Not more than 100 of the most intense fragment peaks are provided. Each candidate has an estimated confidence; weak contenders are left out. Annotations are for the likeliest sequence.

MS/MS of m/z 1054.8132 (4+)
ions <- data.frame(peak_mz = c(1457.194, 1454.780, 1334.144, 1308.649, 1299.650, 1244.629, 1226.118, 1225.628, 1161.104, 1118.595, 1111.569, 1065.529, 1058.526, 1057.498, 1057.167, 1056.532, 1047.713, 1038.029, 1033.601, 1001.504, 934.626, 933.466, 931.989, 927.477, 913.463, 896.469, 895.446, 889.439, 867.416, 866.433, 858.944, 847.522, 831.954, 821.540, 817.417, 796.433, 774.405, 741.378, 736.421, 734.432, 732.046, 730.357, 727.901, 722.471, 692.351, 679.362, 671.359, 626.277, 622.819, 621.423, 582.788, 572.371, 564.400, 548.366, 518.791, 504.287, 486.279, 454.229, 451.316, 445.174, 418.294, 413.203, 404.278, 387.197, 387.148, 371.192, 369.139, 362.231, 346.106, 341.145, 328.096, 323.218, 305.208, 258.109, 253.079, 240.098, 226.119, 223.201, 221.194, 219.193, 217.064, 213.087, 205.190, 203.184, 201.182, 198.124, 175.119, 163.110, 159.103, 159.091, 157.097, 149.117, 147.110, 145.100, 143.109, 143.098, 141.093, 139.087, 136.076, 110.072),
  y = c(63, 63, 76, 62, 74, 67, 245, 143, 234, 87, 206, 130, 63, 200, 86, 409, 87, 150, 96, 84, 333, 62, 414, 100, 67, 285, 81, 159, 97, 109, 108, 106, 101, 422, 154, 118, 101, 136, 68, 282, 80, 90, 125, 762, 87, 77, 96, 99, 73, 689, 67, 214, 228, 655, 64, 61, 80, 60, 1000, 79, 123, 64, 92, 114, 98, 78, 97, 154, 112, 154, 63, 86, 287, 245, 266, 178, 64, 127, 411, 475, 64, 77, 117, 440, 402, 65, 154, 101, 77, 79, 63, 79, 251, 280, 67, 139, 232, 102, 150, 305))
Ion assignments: 451.316 (y1); 564.400 (y2); 621.423 (y3); 722.471 (y4); 821.540 (y5); 934.626 (y6); 1047.713 (y7); 362.231 (b1); 572.371 (b3); 518.791 (b7++); 671.359 (b10++); 1454.780 (b11); 727.901 (b11++); 796.433 (b12++); 831.954 (b13++); 896.469 (b14++); 931.989 (b15++); 1038.029 (b17++); 692.351 (b17+++); 1111.569 (b18++); 741.378 (b18+++); 1161.104 (b19++); 774.405 (b19+++); 1225.628 (b20++); 817.417 (b20+++); 866.433 (b21+++); 895.446 (b22+++); 1057.167 (b26+++); 213.087 (PD internal); 240.098 (EQ-H2O internal); 258.109 (EQ internal); 369.139 (EQE-H2O internal); 371.192 (QEI internal); 387.148 (EQE internal); 110.072 (H immonium); 1057.498 (b26+++ isotope)
Peptide call: (+304.21)-GPIPTEHFSAIHAEAPDFVEM(+15.99)SVEQEILVTGIK(+304.21)
Est. probability: 0.99
PTMs: an iTRAQ 8-plex tag on the N-terminus, oxidation on M21 and an iTRAQ 8-plex tag on K33
Elemental formula: C176[13C]14H299N45[15N]2O58S
Theoretical neutral mass: 4215.2023 Da
Precursor error: +5.1 ppm
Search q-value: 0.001
Neutral mass: 4215.224 Da
Order taken from the database: P2-I3, P4-H7, F8-A10, P16-D17, V23-E26

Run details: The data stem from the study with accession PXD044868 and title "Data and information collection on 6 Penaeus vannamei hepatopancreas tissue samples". The sample was obtained from Penaeus vannamei. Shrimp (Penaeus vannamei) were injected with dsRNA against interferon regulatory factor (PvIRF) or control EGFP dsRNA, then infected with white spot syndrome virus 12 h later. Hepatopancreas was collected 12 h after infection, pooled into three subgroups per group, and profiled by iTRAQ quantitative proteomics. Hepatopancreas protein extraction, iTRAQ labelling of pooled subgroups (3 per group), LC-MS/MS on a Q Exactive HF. Experimental condition: material: hepatopancreas; treatment: white spot syndrome virus infection; time: 12 h post infection. Digestion was done with trypsin. The experiment used Q Exactive HF as its mass spectrometer.